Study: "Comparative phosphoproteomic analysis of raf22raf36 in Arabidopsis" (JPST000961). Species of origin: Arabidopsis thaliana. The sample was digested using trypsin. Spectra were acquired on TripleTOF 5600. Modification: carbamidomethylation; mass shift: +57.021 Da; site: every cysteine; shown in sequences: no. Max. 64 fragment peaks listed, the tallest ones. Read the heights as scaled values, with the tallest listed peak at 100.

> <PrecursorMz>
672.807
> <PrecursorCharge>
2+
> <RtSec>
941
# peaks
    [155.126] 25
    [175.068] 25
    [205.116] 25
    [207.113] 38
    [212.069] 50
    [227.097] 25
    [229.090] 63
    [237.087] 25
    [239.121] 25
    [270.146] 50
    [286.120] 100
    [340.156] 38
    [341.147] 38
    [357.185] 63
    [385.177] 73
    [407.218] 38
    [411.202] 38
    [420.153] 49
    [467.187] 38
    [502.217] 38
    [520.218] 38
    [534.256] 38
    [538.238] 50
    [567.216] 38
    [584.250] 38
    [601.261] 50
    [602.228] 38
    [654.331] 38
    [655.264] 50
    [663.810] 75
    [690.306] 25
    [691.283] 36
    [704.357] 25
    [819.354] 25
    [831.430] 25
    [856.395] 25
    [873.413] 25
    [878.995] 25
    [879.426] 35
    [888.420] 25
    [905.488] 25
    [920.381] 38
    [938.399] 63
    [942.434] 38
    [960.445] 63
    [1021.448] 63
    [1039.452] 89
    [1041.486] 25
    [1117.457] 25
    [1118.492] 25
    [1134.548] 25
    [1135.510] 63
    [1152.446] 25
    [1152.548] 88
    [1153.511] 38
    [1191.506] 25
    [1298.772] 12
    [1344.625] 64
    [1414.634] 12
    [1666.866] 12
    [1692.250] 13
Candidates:
* NNGVSFGFDTLSS, very high, 99%
Modified residues: none
Chemical formula: C58H85N15O22
Theoretical neutral mass: 1343.5994 Da
Bond coverage: 7 of 12
Neutral mass: 1343.599 Da
Stretches of unproven order: F6-D9
What each peak is:
mz,ion
212.07,b(2)-NH3
229.09,b(2)
286.12,b(3)
385.18,b(4)
407.22,y(4)
663.81,parent-H2O^2
873.41,y(8)
920.38,b(9)-H2O
938.40,b(9)
942.43,y(9)-H2O
960.45,y(9)
1021.45,b(10)-H2O
1039.45,b(10)
1041.49,y(10)-H2O
1134.55,b(11)-H2O
1135.51,b(11)-NH3
1152.55,b(11)
1344.63,parent